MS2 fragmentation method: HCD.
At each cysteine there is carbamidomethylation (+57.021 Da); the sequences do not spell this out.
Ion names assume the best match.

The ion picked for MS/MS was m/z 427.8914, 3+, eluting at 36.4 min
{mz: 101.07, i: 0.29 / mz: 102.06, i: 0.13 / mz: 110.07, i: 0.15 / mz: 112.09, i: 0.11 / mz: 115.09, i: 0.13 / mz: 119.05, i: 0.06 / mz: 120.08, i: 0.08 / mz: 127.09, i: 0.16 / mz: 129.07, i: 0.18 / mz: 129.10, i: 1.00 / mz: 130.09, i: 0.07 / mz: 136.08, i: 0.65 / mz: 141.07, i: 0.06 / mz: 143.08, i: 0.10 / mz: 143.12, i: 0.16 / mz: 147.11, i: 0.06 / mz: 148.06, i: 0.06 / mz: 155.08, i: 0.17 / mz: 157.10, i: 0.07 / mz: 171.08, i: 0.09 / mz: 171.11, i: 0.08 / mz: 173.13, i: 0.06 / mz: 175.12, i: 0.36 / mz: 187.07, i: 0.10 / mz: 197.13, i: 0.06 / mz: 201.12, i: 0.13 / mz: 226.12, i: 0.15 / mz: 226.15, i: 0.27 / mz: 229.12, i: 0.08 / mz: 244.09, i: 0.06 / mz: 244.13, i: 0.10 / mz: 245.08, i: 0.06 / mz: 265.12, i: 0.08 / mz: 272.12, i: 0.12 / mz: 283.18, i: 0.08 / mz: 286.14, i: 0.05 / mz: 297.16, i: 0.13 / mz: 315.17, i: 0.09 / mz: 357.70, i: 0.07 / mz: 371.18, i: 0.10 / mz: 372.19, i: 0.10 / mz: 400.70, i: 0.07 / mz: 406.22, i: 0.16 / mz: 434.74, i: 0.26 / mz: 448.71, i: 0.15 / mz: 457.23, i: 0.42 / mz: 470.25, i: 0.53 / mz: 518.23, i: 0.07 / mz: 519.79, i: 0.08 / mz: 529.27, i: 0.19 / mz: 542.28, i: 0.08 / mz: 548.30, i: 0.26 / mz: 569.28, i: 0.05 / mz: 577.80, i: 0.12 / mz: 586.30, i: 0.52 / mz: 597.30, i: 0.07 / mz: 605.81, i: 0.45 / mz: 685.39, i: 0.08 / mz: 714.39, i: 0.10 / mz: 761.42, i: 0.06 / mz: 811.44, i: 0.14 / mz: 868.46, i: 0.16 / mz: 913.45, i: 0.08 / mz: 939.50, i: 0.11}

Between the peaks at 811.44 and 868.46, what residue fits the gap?
The step is 57.02; glycine (G) has residue mass 57.02 and matches it.

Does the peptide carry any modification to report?
Modifications to report: none.

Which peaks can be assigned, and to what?
470.25 y10^2
586.30 y6
605.81 y13^2
175.12 y1
548.30 y12^2
434.74 y9^2
529.27 y5
868.46 y9
406.22 y8^2
226.12 int. AGP
811.44 y8
102.06 Imm-E
272.12 int. DGV
939.50 y10
112.09 Imm-R-17
187.07 b2
714.39 y7
283.18 int. GPK
519.79 y11^2
597.30 y13-17^2
357.70 y7^2
244.09 b3

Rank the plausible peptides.
ADGVAGPKGPAGER, 99%

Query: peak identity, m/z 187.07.
The ion b2 accounts for m/z 187.07: the first 2 residues (AD), charge 1+.

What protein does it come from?
Collagen alpha-1(I) chain (COL1A1, P02452), residues 498 to 511.

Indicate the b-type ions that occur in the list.
b2 and b3.